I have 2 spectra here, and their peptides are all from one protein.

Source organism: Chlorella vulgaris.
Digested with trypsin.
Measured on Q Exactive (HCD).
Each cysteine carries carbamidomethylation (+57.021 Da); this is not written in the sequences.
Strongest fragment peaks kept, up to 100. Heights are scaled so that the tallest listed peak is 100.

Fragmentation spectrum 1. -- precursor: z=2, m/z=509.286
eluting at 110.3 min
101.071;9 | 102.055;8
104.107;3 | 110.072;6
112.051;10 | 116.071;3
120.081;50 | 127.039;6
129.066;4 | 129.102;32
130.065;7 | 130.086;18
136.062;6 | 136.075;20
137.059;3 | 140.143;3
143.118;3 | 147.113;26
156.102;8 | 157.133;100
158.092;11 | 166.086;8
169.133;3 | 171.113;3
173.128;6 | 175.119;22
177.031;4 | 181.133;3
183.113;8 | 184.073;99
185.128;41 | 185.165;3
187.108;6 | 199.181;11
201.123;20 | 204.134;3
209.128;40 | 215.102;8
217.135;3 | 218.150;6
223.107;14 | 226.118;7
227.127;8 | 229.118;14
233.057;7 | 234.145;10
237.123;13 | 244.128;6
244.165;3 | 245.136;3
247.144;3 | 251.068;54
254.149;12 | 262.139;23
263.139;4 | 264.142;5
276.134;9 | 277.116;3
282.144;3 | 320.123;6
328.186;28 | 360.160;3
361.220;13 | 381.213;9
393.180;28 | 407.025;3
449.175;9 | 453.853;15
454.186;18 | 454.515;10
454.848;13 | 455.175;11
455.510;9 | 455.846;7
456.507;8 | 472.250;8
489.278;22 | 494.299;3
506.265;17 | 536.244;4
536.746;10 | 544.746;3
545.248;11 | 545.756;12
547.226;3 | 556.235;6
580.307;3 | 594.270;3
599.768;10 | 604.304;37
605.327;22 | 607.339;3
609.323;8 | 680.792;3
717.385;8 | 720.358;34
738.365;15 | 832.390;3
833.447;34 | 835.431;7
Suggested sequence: ALLDVIMDK (confidence 99%)
Annotated peaks: a2 157.133; b2 185.128; y7 833.447; y6 720.358; y1-H2O 129.102; y3 393.180; int. LDV 328.186; y1 147.113; y2 262.139; y5 605.327; y1-NH3 130.086; y4 506.265; y2-H2O 244.128; int. IMD 360.160; b5-H2O 494.299

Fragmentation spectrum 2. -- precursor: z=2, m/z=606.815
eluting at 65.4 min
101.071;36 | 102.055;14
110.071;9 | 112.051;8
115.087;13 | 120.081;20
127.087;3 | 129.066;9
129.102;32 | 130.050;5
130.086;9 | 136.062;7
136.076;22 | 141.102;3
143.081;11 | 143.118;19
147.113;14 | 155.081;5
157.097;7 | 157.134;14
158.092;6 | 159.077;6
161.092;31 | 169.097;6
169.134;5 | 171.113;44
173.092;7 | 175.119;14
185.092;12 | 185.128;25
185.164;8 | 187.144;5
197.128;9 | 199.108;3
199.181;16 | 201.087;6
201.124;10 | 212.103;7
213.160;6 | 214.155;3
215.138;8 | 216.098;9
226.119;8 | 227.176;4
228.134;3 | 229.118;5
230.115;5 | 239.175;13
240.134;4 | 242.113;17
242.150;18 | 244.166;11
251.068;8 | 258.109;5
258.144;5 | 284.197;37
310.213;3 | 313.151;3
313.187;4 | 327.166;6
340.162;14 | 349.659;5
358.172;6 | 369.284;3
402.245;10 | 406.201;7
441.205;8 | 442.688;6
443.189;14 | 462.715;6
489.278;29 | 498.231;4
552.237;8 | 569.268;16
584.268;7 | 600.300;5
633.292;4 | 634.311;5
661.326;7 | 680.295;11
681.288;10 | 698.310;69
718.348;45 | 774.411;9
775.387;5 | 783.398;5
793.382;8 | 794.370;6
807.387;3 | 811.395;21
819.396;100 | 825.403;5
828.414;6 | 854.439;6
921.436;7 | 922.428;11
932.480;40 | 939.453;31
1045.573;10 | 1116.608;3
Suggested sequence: NPQTGAELQIAA (confidence 99%)
Annotated peaks: b7 698.310; Q immonium 101.071; y2 161.092; b9 939.453; b8 811.395; b6 569.268; E immonium 102.055; b3 340.162; b7-H2O 680.295; y2-H2O 143.081; b9-NH3 922.428; b7-NH3 681.288; b4 441.205; b8-H2O 793.382; b6-NH3 552.237; int. PQTGAE 584.268; b2 212.103; b9-H2O 921.436; int. QTGA 358.172; b8-NH3 794.370; int. PQT 327.166; a8 783.398; int. TGA 230.115; int. GAE 258.109; b5 498.231; int. QIA 313.187

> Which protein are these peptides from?
Uncharacterized protein (D9Q98_005558, A0A9D4TM70).

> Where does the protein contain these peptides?
ALLDVIMDK (69-77), NPQTGAELQIAA (104-115).

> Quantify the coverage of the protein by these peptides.
15% of the protein: 21 of 137 residues.